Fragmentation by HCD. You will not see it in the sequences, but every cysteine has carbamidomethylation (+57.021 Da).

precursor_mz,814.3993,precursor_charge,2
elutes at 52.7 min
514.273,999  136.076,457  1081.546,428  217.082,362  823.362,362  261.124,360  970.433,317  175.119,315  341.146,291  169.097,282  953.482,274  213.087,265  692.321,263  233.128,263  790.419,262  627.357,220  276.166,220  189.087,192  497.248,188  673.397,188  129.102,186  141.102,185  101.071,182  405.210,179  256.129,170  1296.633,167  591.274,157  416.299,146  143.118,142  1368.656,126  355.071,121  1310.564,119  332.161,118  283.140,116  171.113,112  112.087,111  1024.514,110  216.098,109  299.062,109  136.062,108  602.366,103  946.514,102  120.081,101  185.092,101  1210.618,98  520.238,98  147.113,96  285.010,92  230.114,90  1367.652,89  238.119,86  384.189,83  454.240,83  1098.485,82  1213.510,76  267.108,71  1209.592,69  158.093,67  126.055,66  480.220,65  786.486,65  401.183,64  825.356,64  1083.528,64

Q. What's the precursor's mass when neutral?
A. Result 1626.784 Da; calc: (m/z − 1.00728) × 2.

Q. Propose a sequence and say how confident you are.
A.
- YPASQGAYYIPGQGR (secure)

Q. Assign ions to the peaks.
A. 175.119 [y1] | 514.273 [y5] | 627.357 [y6] | 790.419 [y7] | 953.482 [y8] | 1024.514 [y9] | 1081.546 [y10] | 1209.592 [y11] | 1296.633 [y12] | 261.124 [b2] | 332.161 [b3] | 158.093 [y1-NH3] | 497.248 [y5-NH3] | 401.183 [b4-H2O] | 233.128 [a2] | 238.119 [int(PAS-H2O)] | 256.129 [int(PAS)] | 283.140 [int(PGQ)] | 384.189 [int(PASQ)] | 101.071 [immonium Q] | 112.087 [immonium R-NH3] | 136.076 [immonium Y]

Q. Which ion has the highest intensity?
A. m/z 514.273: y5, the last 5 residues (PGQGR), charge 1+.

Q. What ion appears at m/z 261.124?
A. The identity of the m/z 261.124 peak is b2: the first 2 residues (YP), charge 1+.